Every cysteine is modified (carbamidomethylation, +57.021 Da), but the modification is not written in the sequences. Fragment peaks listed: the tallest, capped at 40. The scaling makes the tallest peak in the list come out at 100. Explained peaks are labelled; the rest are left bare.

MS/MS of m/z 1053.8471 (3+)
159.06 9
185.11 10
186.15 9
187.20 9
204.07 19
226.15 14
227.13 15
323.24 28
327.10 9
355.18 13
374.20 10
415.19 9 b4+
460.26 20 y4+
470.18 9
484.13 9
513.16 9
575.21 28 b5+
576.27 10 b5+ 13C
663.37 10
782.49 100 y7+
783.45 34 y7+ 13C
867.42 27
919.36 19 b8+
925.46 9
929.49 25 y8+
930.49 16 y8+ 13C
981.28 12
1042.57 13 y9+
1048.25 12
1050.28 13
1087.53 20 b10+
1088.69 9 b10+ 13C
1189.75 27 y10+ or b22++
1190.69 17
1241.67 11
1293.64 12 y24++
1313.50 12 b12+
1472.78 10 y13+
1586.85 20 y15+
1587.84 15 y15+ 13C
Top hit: YGPPCPSCPAPEFLGGPSVFLFPPKPKDT (90%)
PTMs: only the fixed ones
Matched intensity: 58%
Bonds covered: 11 of 28
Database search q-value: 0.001
From protein: Immunoglobulin heavy constant gamma 4 (IGHG4, P01861)
Protein positions: 102-130
Residues the ladder does not order: Y1-P4, P6-C8, P9-A10, P11-E12, F13-L14, P17-F20, P23-K25, P26-T29

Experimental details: The biological material was derived from Homo sapiens. Recorded for this sample: material: cervical cytology cells (ThinPrep liquid-based sample); method: Orbitrap Fusion Lumos, DDA. The protease used was trypsin. Fragment m/z values are accurate only to about 0.5.